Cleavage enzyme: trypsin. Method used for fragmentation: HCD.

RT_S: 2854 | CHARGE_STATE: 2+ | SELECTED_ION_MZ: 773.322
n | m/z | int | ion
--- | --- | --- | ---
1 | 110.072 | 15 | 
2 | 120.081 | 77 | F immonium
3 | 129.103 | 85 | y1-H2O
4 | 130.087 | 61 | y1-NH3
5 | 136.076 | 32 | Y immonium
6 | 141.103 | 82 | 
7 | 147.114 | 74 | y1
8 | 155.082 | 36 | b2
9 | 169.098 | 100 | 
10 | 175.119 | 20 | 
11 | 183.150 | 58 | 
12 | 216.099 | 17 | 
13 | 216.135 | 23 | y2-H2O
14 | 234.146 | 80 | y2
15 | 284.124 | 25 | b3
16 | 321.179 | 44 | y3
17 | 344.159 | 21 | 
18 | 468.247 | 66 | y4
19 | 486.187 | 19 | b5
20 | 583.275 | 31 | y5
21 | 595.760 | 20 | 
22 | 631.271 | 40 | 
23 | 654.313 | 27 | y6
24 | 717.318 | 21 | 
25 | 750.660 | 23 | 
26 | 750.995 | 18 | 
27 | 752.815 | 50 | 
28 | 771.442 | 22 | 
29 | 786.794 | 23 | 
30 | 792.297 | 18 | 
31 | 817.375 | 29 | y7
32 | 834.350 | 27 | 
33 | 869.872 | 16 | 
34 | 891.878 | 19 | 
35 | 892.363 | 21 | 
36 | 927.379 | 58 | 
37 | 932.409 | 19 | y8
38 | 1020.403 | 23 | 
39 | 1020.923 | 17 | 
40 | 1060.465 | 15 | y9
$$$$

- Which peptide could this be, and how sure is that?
  PGESDQDYADFSSK, very strong

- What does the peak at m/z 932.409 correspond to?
  The peak at m/z 932.409 is assigned to y8, which represents the last 8 residues (DYADFSSK), charge 1+.